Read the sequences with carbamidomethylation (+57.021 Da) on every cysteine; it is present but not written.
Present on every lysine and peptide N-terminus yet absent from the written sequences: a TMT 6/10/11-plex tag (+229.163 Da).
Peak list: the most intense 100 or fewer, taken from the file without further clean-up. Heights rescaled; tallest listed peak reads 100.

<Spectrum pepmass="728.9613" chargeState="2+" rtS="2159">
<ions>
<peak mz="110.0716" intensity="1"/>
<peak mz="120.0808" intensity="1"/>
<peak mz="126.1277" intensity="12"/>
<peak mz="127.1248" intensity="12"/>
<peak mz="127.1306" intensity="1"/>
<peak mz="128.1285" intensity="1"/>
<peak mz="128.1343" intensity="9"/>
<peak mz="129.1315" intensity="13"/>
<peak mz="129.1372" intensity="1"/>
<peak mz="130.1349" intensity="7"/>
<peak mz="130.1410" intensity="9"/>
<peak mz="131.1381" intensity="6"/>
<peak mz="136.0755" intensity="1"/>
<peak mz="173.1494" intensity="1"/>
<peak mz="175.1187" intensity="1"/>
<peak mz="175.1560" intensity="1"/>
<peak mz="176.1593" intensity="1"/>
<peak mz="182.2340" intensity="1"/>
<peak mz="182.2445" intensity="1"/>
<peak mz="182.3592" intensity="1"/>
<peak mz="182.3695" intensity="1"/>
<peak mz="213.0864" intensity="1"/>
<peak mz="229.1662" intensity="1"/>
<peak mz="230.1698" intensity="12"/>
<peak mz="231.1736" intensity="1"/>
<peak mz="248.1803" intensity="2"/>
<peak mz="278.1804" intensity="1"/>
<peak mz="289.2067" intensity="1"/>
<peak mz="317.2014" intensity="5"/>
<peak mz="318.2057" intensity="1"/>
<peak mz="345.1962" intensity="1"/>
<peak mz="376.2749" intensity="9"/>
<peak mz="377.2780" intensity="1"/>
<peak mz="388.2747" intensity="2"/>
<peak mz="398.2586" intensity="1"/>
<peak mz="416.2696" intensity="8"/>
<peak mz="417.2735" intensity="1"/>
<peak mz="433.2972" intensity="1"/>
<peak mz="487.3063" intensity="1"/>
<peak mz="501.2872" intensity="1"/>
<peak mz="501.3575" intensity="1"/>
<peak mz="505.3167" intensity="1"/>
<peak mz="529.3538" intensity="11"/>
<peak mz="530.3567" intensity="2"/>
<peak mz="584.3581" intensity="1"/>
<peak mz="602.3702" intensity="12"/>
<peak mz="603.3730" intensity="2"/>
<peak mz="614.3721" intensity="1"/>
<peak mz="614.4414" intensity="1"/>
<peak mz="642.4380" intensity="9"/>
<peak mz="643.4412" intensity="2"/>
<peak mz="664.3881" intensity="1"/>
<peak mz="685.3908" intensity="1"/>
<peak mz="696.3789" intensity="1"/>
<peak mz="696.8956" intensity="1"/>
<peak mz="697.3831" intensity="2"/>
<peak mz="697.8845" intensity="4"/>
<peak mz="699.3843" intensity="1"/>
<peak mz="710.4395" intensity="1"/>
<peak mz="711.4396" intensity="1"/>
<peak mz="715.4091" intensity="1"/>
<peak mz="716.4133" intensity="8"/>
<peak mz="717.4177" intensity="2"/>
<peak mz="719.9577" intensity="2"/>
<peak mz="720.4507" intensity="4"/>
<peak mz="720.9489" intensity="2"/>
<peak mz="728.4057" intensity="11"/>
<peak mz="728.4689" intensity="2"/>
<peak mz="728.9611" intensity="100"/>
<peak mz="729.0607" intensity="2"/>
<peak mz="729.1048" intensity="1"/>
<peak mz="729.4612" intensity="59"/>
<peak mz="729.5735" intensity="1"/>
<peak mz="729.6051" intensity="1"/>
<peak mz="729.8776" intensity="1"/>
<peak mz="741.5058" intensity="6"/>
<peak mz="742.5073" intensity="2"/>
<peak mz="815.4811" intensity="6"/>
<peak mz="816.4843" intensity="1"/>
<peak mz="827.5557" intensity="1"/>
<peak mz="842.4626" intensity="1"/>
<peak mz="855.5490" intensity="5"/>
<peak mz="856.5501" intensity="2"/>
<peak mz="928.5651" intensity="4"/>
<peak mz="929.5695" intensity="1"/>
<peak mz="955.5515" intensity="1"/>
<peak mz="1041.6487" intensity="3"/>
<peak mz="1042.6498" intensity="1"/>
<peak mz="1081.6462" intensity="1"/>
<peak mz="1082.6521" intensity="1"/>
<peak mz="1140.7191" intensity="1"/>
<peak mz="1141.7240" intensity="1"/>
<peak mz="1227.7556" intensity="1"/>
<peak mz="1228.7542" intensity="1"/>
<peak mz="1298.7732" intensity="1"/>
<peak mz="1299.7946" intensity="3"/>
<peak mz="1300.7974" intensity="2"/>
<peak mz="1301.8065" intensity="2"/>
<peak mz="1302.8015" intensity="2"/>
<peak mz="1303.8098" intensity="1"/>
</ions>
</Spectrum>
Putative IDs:
1. SVIIVNPEK (confidence 99%)
Formula: C61[13C]8H119N13[15N]2O18
Error: +1.0 ppm
Bond coverage: 8 of 8
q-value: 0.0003
Cleavage: one end was not made by the enzyme
Fragment annotation:
728.9611	precursor 2+
729.4612	precursor 2+ isotope
129.1315	reporter
602.3702	y3
126.1277	reporter
230.1698	tag ion
127.1248	reporter
529.3538	b3
130.1410	reporter
128.1343	reporter
376.2749	y1
642.4380	b4
716.4133	y4
416.2696	b2
130.1349	reporter
741.5058	b5
815.4811	y5
131.1381	reporter
855.5490	b6
317.2014	b1
928.5651	y6
720.4507	precursor-NH3 2+
1041.6487	y7
388.2747	a2
603.3730	y3 isotope
643.4412	b4 isotope
530.3567	b3 isotope
719.9577	precursor-H2O 2+
720.9489	precursor-NH3 2+ isotope
856.5501	b6 isotope
717.4177	y4 isotope
742.5073	b5 isotope
816.4843	y5 isotope
929.5695	y6 isotope
501.3575	a3
1042.6498	y7 isotope
1140.7191	y8
699.3843	y4-NH3
129.1372	reporter
127.1306	reporter
128.1285	reporter
487.3063	y2-H2O
377.2780	y1 isotope
417.2735	b2 isotope
614.4414	a4
1081.6462	b8
289.2067	a1
398.2586	b2-H2O
505.3167	y2
231.1736	tag ion isotope
827.5557	a6
1141.7240	y8 isotope
584.3581	y3-H2O
1082.6521	b8 isotope
318.2057	b1 isotope

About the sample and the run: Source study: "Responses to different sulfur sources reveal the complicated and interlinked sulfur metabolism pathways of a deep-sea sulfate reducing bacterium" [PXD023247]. The sample was obtained from Oceanidesulfovibrio marinus. Sample details: run type: fraction series; strain: CS1; material: cells. Proteins were cut into peptides with trypsin. Spectra were acquired by HCD fragmentation; the instrument was Q Exactive Plus.